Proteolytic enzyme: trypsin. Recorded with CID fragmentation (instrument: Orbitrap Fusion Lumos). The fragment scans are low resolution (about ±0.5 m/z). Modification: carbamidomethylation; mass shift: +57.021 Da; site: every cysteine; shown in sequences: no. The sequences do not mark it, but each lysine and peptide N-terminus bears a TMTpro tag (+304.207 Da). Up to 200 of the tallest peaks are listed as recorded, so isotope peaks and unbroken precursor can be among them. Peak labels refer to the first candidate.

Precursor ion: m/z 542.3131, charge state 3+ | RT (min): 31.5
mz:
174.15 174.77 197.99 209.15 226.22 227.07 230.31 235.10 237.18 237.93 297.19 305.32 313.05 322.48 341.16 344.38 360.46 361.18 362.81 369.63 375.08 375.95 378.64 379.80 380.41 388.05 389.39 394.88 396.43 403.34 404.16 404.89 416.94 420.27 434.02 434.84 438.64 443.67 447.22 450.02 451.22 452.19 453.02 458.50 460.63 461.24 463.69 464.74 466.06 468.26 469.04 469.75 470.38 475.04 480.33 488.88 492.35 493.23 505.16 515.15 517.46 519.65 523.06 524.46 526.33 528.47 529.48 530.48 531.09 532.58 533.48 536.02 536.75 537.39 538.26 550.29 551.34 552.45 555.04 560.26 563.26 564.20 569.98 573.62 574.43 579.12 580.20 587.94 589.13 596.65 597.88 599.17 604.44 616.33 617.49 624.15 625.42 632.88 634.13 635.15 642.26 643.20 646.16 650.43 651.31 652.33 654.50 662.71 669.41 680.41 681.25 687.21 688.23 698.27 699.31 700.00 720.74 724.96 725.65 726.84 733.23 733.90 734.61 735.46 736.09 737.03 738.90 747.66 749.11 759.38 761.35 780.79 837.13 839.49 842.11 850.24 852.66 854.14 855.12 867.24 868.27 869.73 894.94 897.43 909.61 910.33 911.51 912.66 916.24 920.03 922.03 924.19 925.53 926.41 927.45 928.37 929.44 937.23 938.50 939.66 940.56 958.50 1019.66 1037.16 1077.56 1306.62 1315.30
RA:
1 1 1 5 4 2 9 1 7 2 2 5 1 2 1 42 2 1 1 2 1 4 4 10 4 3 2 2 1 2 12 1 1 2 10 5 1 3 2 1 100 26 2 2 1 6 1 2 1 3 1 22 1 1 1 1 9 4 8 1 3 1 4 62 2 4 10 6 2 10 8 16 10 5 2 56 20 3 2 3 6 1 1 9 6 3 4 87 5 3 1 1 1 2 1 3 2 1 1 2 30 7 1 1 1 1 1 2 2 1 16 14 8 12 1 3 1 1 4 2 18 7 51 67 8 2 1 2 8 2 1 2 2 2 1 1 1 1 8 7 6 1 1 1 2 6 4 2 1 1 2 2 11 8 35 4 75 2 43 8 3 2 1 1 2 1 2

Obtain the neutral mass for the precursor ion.
The expression (m/z − 1.00728) × 3 evaluates to 1623.917 Da.

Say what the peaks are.
y(1) (451.22) | b(8) 2+ (587.94) | y(2) (550.29) | b(6) (938.50) | y(3) 2+ (344.38) | b(3) (642.26) | y(1) iso1 (452.19) | b(6) 2+ (469.75) | y(2) iso1 (551.34) | y(7) 2+ (536.02) | y(3) (687.21) | y(4) 2+ (379.80) | b(7)-H2O 2+ (529.48) | b(5) 2+ (434.02) | y(6) 2+ (492.35) | b(6) iso1 (939.66) | b(3) iso1 (643.20) | y(5) 2+ (443.67) | b(1) (468.26)

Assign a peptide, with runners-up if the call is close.
YSSPQAHVK
Assignment confidence: very strong, 99%

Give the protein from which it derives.
Titin (TTN, Q8WZ42), residues 33069 to 33077.